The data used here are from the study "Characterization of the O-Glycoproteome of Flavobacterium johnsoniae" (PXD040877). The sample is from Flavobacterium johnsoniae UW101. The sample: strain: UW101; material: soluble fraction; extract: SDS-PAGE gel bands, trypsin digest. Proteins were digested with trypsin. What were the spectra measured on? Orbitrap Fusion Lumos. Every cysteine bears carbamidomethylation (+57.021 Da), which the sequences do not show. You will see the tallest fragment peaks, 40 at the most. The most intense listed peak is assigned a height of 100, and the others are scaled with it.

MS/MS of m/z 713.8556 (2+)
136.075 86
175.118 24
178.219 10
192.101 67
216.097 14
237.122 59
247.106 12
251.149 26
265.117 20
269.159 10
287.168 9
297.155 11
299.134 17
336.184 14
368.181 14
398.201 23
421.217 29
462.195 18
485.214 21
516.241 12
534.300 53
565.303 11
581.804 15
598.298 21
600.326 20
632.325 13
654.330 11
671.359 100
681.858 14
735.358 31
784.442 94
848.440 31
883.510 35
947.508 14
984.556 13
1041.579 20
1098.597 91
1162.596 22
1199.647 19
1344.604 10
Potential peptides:
#1 YTGGTVLHLYM[Oxidation]R - 99%
PTMs: oxidation on M11
Theoretical neutral mass: 1425.7075 Da
Matched intensity: 78%
Bonds covered: 8 of 11
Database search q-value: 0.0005
Source protein: Anaerobic ribonucleoside-triphosphate reductase (Fjoh_4058, A5FCK4)
Stretches of unproven order: G3-T5, Y10-M11
Explained peaks: 136.075 = Imm-Y, 175.118 = y1, 216.097 = int TGG, 237.122 = a2, 247.106 = b2-H2O, 265.117 = b2, 421.217 = y3-CH4SO, 462.195 = b5-H2O, 485.214 = y3, 534.300 = y4-CH4SO, 581.804 = y10^2, 598.298 = y4, 600.326 = y11-CH4SO^2, 632.325 = y11^2, 671.359 = y5-CH4SO, 681.858 = p-CH4SO^2, 735.358 = y5, 784.442 = y6-CH4SO, 848.440 = y6, 883.510 = y7-CH4SO, 947.508 = y7, 984.556 = y8-CH4SO, 1041.579 = y9-CH4SO, 1098.597 = y10-CH4SO, 1162.596 = y10, 1199.647 = y11-CH4SO